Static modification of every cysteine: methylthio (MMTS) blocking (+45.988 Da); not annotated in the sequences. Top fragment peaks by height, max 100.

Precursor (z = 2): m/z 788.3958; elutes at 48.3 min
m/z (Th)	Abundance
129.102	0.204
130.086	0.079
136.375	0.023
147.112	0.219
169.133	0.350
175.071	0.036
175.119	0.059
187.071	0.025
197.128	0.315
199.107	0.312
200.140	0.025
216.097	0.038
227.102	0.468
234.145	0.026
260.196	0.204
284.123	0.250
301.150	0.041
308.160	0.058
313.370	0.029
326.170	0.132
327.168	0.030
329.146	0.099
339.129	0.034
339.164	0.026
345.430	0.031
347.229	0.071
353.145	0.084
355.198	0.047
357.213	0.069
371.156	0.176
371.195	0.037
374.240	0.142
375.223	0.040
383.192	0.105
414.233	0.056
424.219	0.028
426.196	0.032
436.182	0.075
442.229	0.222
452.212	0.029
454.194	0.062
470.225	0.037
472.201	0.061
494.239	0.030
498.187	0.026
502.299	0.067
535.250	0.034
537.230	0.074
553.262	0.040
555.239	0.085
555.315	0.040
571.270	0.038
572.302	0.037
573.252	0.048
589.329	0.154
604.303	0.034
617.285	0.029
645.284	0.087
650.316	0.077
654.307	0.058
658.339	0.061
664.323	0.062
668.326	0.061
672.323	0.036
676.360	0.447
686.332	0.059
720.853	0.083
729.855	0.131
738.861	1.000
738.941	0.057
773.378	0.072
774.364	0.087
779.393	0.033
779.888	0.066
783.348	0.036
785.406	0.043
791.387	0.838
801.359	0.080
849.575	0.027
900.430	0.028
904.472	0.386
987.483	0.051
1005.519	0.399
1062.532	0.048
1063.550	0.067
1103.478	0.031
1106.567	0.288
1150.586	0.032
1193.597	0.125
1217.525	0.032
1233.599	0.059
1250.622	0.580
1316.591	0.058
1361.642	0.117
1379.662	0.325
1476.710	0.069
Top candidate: VPEGSTTLN[Deamidated]SSQNLK (prob. 0.99)
Theoretical neutral mass: 1574.7788 Da
Precursor error: -1.1 ppm
Intensity explained: 81%
Observed mass: 1574.777 Da
Fragment annotation:
  129.102 y(1)-H2O
  130.086 y(1)-NH3
  147.112 y(1)
  169.133 a(2)
  175.071 internal-SS
  187.071 internal-EG
  197.128 b(2)
  199.107 internal-PE-CO
  216.097 internal-SQ
  227.102 internal-PE
  260.196 y(2)
  284.123 internal-PEG
  308.160 b(3)-H2O
  326.170 b(3)
  355.198 a(4)
  357.213 y(3)-NH3
  371.156 internal-PEGS
  374.240 y(3)
  383.192 b(4)
  442.229 a(5)
  452.212 b(5)-H2O
  470.225 b(5)
  472.201 internal-PEGST
  502.299 y(4)
  553.262 b(6)-H2O
  571.270 b(6)
  572.302 y(5)-NH3
  573.252 internal-PEGSTT
  589.329 y(5)
  654.307 b(7)-H2O
  672.323 b(7)
  676.360 y(6)
  729.855 y(14)-H2O++
  738.861 y(14)++
  773.378 y(7)-H2O
  774.364 y(7)-NH3
  779.393 parent-H2O++
  779.888 parent-NH3++
  785.406 b(8)
  791.387 y(7)
  900.430 b(9)
  904.472 y(8)
  1005.519 y(9)
  1106.567 y(10)
  1193.597 y(11)
  1233.599 y(12)-NH3
  1250.622 y(12)
  1316.591 b(13)
  1361.642 y(13)-H2O
  1379.662 y(13)
  1476.710 y(14)

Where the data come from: Sample origin: Marchantia polymorpha. Digestion protease: trypsin. The instrument was Orbitrap Exploris 480, and the fragmentation method was HCD.